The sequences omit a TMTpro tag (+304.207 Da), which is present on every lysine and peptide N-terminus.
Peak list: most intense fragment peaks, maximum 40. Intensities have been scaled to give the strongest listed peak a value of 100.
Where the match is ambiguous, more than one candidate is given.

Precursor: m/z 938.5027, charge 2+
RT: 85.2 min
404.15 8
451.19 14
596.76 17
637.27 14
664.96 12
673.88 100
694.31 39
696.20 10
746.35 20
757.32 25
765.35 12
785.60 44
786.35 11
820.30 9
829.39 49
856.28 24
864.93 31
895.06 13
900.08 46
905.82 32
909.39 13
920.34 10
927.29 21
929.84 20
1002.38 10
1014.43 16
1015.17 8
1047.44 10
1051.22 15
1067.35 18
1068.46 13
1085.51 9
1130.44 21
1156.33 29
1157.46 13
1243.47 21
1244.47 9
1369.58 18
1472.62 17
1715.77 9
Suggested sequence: VLNDSLTPEIEADR
Match confidence: 60%
Other contenders: something else (confidence 40%)
Annotation: 829.39 -> y7, 1130.44 -> y10, 1472.62 -> y13, 404.15 -> b1, 746.35 -> b4, 1047.44 -> b7, 1369.58 -> b10-NH3

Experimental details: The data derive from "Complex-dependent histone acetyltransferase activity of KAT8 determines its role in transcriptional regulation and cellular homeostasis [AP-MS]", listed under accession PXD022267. The analysed material came from Homo sapiens. The study examines how the acetyltransferase KAT8 acts within the NSL and MSL complexes in human cells. For this interactome part, FLAG-tagged NSL complex members (KANSL2, KANSL3, KAT8) were immunoprecipitated from THP-1 cells and compared with parental THP-1 cells, four replicates each, multiplexed with TMTpro. Sample conditions: strain: THP-1; material: cells, anti-FLAG immunoprecipitate; treatment: anti-FLAG pull-down; mixed bait: parental, FLAG-KANSL2, FLAG-KANSL3, FLAG-KAT8. Digestion enzyme: trypsin. Peptides were fragmented with CID and the spectra were recorded on Orbitrap Fusion Lumos. Fragment m/z values are accurate only to about 0.5.